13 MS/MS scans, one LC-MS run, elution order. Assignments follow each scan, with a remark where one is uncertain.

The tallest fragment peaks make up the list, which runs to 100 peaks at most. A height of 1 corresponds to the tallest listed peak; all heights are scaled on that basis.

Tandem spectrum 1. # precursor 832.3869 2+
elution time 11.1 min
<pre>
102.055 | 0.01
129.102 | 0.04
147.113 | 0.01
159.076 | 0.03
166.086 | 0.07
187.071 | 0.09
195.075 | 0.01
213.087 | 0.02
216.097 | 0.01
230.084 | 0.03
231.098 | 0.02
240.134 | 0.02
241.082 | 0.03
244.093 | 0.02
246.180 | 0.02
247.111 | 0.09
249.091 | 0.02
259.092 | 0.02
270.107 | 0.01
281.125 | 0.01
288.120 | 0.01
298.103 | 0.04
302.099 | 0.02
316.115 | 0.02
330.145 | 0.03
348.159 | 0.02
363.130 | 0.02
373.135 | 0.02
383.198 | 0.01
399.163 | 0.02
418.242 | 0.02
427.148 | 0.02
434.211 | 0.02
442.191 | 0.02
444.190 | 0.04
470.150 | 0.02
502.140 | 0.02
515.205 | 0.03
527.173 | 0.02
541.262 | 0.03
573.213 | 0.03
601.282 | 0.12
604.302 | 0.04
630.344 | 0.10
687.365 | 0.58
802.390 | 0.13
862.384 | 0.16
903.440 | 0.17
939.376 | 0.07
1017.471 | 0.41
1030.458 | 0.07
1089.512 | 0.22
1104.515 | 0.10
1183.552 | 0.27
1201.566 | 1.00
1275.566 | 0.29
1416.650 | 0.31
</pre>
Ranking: unknown

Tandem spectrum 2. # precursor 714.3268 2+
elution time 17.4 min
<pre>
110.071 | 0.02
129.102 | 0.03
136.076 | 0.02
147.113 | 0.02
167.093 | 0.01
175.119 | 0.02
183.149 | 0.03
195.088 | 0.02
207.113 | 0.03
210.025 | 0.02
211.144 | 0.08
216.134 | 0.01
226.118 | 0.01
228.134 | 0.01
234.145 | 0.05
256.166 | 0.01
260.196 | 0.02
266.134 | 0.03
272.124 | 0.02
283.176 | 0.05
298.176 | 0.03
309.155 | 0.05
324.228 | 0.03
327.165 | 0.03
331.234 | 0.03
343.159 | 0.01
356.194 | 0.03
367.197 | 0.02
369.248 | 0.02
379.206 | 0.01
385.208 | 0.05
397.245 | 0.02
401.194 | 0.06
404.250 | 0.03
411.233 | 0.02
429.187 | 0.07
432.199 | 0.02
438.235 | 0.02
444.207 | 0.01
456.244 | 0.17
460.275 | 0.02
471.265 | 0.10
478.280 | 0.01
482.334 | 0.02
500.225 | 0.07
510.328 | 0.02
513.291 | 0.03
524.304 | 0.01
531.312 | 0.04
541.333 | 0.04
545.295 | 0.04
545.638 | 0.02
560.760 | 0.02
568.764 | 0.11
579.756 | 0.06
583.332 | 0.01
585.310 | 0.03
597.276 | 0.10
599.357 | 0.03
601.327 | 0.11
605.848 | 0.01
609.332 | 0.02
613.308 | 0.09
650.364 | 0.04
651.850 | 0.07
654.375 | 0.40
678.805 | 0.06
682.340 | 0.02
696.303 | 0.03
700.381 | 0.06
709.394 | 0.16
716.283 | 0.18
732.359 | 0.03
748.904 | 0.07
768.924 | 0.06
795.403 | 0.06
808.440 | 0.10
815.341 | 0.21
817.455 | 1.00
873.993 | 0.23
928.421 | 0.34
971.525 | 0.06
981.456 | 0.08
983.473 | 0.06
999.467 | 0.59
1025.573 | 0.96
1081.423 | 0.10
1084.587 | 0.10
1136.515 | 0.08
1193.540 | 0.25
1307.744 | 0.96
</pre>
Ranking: none found

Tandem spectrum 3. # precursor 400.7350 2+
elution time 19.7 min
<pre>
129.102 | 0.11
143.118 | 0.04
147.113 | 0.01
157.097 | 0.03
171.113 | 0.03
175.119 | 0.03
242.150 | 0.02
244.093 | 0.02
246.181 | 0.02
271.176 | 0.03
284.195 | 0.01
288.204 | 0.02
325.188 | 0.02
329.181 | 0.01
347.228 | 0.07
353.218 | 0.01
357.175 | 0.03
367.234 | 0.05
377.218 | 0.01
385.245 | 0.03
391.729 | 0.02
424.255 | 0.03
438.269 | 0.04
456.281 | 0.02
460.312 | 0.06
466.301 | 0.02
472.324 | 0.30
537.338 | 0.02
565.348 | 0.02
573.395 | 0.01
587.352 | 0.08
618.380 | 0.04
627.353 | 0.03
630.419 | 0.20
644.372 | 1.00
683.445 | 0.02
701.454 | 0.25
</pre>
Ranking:
* GVGDALLR, probability 90%
Molecular formula: C34H61N11O11; Calculated mass: 799.4552 Da; Matched intensity: 61%; Cleavages seen: 5 of 7; Protein: Uncharacterized protein (PPAR00522_LOCUS8147, A0A6U0UXS4); Residues whose order the peaks leave open: G1-V2, A5-L6
Annotation: y6 at 644.372, y4 at 472.324, a2 at 129.102, y5 at 587.352, y1 at 175.119, y2-NH3 at 271.176, internal GDAL at 357.175, b2 at 157.097, internal GDA at 244.093, precursor-H2O++ at 391.729, y2 at 288.204
Likely also present: VAGILTVK (2+), giving y1 at 147.113, b2 at 171.113, y2 at 246.181, y3 at 347.228, y4 at 460.312, y5 at 573.395, y6 at 630.419, y7 at 701.454

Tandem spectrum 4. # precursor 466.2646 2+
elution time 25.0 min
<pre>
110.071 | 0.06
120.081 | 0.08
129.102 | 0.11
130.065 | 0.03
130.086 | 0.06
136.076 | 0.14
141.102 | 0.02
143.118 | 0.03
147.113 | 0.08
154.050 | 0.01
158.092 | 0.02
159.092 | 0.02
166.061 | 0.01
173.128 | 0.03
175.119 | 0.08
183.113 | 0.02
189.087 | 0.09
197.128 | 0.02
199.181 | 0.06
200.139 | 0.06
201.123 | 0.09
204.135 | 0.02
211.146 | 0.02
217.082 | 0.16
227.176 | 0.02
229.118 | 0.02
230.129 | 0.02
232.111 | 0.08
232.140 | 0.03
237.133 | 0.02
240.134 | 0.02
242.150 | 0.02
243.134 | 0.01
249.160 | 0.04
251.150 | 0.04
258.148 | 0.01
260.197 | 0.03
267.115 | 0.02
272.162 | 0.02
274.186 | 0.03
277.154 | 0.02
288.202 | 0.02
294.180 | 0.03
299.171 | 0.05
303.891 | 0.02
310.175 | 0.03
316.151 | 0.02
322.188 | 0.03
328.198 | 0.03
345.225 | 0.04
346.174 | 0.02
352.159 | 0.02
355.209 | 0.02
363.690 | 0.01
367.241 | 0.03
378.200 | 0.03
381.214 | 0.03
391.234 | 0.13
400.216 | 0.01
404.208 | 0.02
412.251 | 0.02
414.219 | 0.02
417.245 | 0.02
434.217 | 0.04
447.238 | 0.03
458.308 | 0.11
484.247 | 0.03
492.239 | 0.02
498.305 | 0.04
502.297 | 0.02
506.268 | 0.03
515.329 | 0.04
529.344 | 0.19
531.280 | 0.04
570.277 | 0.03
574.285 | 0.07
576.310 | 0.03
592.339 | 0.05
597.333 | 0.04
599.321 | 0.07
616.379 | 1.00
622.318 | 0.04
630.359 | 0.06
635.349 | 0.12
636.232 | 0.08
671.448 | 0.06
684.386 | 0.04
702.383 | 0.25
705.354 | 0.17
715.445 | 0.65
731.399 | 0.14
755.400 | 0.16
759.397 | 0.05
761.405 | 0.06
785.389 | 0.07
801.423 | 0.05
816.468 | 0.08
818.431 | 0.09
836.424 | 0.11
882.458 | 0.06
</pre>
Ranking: unknown

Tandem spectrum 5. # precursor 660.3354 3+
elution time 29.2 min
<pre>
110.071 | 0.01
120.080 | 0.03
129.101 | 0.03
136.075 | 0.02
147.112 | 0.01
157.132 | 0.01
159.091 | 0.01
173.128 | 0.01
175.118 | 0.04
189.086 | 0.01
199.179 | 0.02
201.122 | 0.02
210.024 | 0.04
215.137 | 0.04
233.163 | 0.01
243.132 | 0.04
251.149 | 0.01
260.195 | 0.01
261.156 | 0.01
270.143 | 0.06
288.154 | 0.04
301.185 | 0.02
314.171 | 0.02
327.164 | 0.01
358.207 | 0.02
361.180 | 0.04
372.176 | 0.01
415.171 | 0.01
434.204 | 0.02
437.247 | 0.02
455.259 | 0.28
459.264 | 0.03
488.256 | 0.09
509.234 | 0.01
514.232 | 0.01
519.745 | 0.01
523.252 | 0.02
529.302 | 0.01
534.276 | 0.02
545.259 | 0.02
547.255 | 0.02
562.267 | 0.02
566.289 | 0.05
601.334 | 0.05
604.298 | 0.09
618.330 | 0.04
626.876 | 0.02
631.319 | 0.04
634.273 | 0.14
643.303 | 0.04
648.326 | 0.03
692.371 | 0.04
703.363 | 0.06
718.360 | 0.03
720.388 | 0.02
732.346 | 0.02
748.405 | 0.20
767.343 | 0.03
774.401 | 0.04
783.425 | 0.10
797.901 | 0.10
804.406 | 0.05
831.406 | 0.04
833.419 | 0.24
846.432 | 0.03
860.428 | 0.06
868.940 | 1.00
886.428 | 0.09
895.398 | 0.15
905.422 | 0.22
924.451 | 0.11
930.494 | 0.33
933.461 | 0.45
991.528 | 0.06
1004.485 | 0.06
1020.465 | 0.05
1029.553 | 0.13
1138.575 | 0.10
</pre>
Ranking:
* IEAAGNREFGSVFLGQQR, probability 99%
Molecular formula: C86H135N27O27; Calculated mass: 1978.0021 Da; Matched intensity: 48%; Cleavages seen: 10 of 17; Protein: TNase-like domain-containing protein (PPAR00522_LOCUS2968, A0A7S0YB02); Residues whose order the peaks leave open: G5-F9, S11-V12, G15-Q17
Annotation: y16++ at 868.940, y17++ at 933.461, y15++ at 833.419, y6 at 748.405, y17-H2O++ at 924.451, y14++ at 797.901, y4 at 488.256, y16-NH3++ at 860.428, y12-H2O++ at 703.363, y9 at 991.528, y5 at 601.334, b2 at 243.132, y1 at 175.118, a2 at 215.137, immonium F at 120.080, b10++ at 523.252, b3 at 314.171, internal NREF at 547.255, internal FL at 261.156, internal FL-CO at 233.163
Likely also present: TSVVFSLQPGPGK (2+), giving y1 at 147.112, b2 at 189.086, b3 at 288.154, y3 at 301.185, y4 at 358.207, y5 at 455.259, y9 at 930.494

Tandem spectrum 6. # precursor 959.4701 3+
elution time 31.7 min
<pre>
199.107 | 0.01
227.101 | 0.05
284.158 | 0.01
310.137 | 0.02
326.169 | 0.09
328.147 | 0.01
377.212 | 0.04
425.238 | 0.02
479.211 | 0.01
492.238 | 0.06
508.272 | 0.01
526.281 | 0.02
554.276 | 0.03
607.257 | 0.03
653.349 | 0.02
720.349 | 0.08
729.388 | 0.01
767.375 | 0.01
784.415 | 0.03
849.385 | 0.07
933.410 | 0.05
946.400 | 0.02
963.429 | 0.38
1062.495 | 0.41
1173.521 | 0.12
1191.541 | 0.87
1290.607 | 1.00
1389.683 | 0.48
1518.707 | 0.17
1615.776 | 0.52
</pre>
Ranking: unidentified
A peptide near this m/z would explain some peaks: ISTPEVVEVNELDDTTR (2+), giving y3 at 377.212, y4 at 492.238, y6 at 720.349, y10 at 1191.541, y12 at 1389.683, y14 at 1615.776

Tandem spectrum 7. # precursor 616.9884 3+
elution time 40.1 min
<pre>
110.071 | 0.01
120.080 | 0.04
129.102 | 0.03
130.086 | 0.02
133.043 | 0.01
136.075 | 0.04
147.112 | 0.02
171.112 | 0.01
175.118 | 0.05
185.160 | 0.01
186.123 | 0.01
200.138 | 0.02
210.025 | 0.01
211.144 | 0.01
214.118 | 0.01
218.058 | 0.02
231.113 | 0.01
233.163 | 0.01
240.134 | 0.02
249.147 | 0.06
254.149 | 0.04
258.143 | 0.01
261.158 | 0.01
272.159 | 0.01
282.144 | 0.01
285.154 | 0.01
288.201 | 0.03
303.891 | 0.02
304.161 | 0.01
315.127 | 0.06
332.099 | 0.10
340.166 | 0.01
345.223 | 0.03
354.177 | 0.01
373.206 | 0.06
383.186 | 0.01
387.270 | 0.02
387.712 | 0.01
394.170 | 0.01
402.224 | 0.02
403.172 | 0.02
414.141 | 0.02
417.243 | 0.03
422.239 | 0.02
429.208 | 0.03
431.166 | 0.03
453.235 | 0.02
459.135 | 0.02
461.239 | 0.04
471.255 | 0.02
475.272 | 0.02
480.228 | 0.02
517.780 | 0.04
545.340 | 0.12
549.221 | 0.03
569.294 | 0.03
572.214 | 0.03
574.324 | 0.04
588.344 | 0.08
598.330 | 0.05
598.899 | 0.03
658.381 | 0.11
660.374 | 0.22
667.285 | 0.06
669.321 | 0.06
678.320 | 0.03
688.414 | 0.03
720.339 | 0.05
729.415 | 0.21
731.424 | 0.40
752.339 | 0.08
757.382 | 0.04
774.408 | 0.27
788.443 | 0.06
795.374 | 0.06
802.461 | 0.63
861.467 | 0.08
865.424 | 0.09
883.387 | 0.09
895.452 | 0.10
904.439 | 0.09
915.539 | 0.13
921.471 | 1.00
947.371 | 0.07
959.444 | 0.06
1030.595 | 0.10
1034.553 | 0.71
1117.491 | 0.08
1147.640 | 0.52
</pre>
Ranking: no confident match

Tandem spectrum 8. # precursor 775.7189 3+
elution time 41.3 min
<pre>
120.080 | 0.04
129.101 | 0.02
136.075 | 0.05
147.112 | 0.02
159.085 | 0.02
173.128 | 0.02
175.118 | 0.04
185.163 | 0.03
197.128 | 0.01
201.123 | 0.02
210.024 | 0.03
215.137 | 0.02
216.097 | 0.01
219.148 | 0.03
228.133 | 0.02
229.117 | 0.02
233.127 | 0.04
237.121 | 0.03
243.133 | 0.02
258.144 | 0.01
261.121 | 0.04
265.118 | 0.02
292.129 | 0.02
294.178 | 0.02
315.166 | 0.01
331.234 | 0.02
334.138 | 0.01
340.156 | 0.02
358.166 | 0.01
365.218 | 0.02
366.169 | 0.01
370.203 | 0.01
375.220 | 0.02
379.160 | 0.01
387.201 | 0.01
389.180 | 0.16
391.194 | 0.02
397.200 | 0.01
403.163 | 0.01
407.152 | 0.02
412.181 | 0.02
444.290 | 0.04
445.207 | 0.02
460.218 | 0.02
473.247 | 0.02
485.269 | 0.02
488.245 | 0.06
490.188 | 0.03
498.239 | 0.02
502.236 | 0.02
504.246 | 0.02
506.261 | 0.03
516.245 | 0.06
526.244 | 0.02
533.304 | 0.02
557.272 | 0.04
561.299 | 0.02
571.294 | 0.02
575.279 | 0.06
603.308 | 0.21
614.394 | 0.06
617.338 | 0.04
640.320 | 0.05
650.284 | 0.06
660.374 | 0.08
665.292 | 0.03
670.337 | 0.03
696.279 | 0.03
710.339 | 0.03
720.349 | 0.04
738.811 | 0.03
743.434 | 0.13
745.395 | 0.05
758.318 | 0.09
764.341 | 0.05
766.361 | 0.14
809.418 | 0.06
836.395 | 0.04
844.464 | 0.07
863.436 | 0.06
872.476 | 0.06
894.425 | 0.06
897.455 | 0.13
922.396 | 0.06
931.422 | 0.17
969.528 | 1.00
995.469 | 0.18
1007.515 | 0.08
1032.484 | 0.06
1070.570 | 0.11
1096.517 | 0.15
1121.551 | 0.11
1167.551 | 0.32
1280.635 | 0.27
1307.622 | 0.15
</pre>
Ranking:
* AANTFYLVNC[Carbamidomethyl]TTPEEAVVVAR, probability 90%
Molecular formula: C102H161N27O33S; Calculated mass: 2324.1471 Da; Matched intensity: 29%; Cleavages seen: 8 of 20; Protein: Uncharacterized protein (PPAR00522_LOCUS11504, A0A7S0V208); Residues whose order the peaks leave open: A1-T4, F5-T11, A16-V17, V18-A20
Annotation: y9 at 969.528, y7 at 743.434, y10 at 1070.570, y6 at 614.394, b6-H2O at 650.284, y8 at 872.476, immonium Y at 136.075, immonium F at 120.080, y4 at 444.290, y1 at 175.118, y9++ at 485.269, b4-H2O at 340.156, internal TFY at 412.181, internal PEEAV at 526.244, b4 at 358.166

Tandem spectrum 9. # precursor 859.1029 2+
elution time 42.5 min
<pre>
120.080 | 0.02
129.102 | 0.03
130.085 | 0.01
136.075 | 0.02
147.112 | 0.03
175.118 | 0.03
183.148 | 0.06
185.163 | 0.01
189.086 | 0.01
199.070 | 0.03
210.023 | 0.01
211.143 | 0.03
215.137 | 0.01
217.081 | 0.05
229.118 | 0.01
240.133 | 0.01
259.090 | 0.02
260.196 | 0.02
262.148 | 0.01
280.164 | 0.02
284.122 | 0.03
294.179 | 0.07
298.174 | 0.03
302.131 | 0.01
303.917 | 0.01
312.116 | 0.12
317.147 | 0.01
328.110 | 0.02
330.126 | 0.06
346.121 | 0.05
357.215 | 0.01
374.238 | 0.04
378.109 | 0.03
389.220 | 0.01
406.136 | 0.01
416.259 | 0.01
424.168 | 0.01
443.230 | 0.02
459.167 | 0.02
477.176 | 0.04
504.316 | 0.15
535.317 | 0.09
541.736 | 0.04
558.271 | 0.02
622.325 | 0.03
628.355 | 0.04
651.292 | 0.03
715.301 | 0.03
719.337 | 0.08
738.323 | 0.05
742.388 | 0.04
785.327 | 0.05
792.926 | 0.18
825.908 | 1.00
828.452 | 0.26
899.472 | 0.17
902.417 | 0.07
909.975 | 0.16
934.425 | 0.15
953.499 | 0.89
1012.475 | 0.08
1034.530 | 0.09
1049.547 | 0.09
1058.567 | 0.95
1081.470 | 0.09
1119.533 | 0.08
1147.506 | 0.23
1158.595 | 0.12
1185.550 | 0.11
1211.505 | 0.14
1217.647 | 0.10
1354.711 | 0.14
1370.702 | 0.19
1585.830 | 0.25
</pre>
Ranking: unassigned

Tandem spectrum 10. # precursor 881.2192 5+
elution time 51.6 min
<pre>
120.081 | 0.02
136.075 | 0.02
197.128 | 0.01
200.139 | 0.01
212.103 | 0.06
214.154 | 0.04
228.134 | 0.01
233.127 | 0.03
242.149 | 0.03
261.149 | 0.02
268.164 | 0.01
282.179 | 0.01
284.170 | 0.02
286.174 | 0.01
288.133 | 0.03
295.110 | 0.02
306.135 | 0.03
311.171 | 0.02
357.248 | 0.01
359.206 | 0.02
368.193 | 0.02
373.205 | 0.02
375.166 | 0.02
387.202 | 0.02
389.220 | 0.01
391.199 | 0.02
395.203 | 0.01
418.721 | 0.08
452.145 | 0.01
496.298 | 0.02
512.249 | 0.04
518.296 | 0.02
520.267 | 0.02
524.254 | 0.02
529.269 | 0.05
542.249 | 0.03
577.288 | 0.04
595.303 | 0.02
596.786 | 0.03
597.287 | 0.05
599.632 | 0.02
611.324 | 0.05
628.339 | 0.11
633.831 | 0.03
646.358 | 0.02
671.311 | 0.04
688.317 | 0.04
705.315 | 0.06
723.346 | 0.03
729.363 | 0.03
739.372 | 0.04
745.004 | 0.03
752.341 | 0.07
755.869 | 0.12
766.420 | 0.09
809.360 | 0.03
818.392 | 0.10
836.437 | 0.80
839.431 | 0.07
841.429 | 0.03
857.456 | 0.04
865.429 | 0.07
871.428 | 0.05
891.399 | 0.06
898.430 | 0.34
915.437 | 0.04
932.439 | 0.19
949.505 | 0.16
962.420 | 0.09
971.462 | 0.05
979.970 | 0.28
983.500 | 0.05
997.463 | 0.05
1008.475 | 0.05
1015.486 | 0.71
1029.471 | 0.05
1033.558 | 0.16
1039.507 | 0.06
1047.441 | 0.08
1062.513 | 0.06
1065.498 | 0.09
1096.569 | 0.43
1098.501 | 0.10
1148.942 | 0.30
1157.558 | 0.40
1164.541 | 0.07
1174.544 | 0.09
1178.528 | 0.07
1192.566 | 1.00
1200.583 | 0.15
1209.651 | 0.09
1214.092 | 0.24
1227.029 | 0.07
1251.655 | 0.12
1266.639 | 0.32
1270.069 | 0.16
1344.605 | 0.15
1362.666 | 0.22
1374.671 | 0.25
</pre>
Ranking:
* QIFGTVPNVGVFDTAYHQTMPAHAFM[Oxidation]YGLPYNLYEEHK, probability 75%
* QIFGTVPNVGVFDTAYHQTM[Oxidation]PAHAFMYGLPYNLYEEHK, probability 15%
The fragments leave the site open.
Protein: Probable acetate kinase (PPAR00522_LOCUS19293, A0A7S0VF08)
Annotation under the best match: y9 at 1192.566, b31+++ at 1157.558, y22+++ at 898.430, y11 at 1362.666, y7 at 932.439, y21-NH3++ at 1270.069, b6-H2O at 628.339, y18++ at 1098.501, y6 at 818.392, y9-H2O at 1174.544, b8-H2O at 839.431, y5 at 705.315, b5-H2O at 529.269, y7-NH3 at 915.437, b8 at 857.456, a2 at 214.154, y4 at 542.249, y9++ at 596.786, b2 at 242.149, internal VPN at 311.171, immonium F at 120.081, internal PYN at 375.166, b6 at 646.358, internal PNVG at 368.193, y4-H2O at 524.254, y2 at 284.170, immonium Y at 136.075, internal YNL at 391.199, y3-H2O at 395.203, internal GLP at 268.164, b3 at 389.220

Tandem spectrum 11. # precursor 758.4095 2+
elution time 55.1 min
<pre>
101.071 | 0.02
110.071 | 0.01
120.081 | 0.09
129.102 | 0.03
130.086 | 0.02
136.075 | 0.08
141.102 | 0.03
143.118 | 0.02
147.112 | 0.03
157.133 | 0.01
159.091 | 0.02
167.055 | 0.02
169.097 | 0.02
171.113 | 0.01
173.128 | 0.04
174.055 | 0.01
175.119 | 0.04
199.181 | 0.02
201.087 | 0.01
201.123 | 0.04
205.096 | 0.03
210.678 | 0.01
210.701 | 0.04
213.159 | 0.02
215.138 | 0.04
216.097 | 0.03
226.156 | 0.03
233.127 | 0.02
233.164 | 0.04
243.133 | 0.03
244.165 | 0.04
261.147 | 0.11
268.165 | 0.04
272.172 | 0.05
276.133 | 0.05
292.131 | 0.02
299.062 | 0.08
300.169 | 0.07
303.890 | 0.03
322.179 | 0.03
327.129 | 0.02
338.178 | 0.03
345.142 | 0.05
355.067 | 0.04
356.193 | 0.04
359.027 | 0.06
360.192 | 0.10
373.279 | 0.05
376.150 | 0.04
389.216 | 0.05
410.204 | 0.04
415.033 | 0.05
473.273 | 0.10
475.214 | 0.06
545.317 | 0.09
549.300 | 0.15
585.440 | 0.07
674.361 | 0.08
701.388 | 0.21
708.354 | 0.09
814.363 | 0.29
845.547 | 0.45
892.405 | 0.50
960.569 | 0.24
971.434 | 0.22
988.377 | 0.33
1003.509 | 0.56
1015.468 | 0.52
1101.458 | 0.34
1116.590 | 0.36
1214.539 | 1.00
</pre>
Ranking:
* SLAQIDTLEALWR, probability 30%
Annotation: y8 at 1003.509, y9 at 1116.590, y4 at 545.317, y5 at 674.361, a3 at 244.165, b2 at 201.123, y1 at 175.119, a2 at 173.128, immonium Q at 101.071, immonium W at 159.091

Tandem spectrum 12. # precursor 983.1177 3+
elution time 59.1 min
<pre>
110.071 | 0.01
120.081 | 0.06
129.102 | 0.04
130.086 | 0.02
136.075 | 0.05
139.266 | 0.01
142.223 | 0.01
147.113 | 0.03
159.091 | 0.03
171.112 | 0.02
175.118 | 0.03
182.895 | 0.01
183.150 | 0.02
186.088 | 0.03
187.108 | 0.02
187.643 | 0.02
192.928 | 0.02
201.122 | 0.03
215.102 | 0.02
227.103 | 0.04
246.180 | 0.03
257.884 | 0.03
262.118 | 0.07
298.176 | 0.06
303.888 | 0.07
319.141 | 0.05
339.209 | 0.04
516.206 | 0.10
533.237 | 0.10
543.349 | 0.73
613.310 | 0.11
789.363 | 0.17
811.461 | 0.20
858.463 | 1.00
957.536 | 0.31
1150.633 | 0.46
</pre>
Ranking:
* NFGVDVNSGDIC[Carbamidomethyl]DTYDAFVWEPSLVK, probability 90%
Molecular formula: C132H191N31O44S; Calculated mass: 2946.3382 Da; Matched intensity: 69%; Cleavages seen: 8 of 25; Protein: T-complex protein 1 subunit eta (PPAR00522_LOCUS4952, A0A7S0UPR3); Residues whose order the peaks leave open: N1-F2, V4-D5, V6-F18, W20-E21, P22-L24
Annotation: y7 at 858.463, y5 at 543.349, y8 at 957.536, b5-NH3 at 516.206, b5 at 533.237, b2 at 262.118, immonium F at 120.081, internal PSL at 298.176, immonium Y at 136.075, b3 at 319.141, internal EP at 227.103, y1-H2O at 129.102, immonium W at 159.091, y2 at 246.180, internal SL at 201.122, y1 at 147.113, internal VD at 215.102, internal VD-CO at 187.108, y1-NH3 at 130.086

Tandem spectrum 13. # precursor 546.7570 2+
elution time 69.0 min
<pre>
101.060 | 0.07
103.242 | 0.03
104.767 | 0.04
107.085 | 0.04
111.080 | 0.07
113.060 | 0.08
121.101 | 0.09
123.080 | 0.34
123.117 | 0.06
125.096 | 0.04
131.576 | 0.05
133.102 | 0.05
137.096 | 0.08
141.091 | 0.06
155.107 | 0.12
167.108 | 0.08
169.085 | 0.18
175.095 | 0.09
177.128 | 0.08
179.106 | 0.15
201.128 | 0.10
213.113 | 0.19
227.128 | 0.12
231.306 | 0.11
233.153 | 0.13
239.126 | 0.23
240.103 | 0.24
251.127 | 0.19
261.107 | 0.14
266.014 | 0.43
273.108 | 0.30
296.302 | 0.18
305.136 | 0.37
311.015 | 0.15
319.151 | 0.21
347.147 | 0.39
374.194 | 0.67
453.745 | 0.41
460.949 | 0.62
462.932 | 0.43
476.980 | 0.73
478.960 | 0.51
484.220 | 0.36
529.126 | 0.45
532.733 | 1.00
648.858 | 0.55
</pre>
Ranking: no reliable match

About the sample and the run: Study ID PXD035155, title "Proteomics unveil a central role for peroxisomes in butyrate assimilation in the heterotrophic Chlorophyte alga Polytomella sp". The analysed material came from Polytomella sp. SAG 198.80. Digestion of the proteins employed trypsin. For these measurements the instrument was Q Exactive HF.